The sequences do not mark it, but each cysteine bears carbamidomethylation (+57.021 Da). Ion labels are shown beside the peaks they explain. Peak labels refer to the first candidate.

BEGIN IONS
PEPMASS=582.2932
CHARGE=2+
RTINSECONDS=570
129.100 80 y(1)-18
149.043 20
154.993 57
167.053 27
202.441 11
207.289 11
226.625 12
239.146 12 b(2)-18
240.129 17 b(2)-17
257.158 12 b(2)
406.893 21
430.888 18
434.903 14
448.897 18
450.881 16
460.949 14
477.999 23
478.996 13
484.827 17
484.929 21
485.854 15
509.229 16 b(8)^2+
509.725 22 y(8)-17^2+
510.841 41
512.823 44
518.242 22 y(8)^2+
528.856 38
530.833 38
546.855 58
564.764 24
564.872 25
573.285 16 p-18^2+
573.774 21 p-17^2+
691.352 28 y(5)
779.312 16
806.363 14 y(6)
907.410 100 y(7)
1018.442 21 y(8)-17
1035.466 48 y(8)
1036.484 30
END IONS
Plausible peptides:
* KQTDSDRWK - 0.90
Formula: C49H78N16O17
Calculated mass: 1162.5731 Da
Bond coverage: 5 of 8
Neutral mass: 1162.572 Da
Residues the ladder does not order: S5-W8

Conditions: The study identifies Nicotiana benthamiana proteins that bind RNA fragments or signal sequences involved in selective small-RNA accumulation. RNA baits were used to trap interacting proteins, which were then identified by LC-MS/MS. The sample: organism: Nicotiana benthamiana. The proteins had been digested by trypsin. For these measurements the instrument was Orbitrap Exploris 480 and fragmentation was done by HCD.